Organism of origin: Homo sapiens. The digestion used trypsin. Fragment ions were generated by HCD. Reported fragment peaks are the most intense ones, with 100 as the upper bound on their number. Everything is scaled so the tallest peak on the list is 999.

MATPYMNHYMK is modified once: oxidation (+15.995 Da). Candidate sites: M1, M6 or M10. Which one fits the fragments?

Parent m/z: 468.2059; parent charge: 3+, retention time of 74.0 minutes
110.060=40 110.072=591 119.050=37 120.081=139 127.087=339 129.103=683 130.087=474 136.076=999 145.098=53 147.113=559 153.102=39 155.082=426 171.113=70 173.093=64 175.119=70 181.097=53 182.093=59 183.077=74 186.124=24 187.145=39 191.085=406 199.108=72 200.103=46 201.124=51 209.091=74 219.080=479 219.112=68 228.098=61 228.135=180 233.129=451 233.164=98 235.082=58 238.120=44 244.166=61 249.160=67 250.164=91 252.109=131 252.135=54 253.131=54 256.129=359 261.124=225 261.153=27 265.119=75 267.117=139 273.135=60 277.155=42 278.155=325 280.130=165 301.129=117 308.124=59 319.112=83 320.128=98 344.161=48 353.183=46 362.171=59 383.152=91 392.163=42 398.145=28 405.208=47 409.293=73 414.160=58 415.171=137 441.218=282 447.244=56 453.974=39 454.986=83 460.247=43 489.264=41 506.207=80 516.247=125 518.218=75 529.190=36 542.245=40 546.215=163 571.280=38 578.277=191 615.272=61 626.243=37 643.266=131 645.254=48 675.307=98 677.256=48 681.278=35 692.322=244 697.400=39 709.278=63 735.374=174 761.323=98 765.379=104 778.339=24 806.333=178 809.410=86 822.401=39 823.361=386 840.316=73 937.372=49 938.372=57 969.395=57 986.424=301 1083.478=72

The signal assigned to b2 at 219.080, y6 at 823.361 and y7 at 986.424 is compatible with M1 and not with M6. Fits M1, not M10: b2 at 219.080, y2 at 278.155 and y6 at 823.361. The site is M1, that is, M[+15.9949]ATPYMNHYMK.

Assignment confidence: firm
Annotation: imm H 110.07; y1-H2O 129.10; y1-NH3 130.09; imm Y 136.08; internal AT-CO 145.10; y1 147.11; b2-CH4SO 155.08; internal TP-CO 171.11; internal AT 173.09; internal TP-H2O 181.10; a2 191.09; internal TP 199.11; b2 219.08; internal NH 252.11; b3-CH4SO 256.13; y2-NH3 261.12; internal HY-CO 273.14; y2 278.16; internal HY 301.13; b3 320.13; internal TPY-H2O 344.16; b4-CH4SO 353.18; internal TPY 362.17; internal MNH 383.15; internal PYM 392.16; internal NHY 415.17; y3 441.22; internal PYMN 506.21; b5-CH4SO 516.25; y8²⁺ 542.25; internal YMNH 546.22; y4 578.28; internal PYMNH 643.27; y5 692.32; y6-NH3 806.33; y6 823.36; y7-NH3 969.40; y7 986.42; y8 1083.48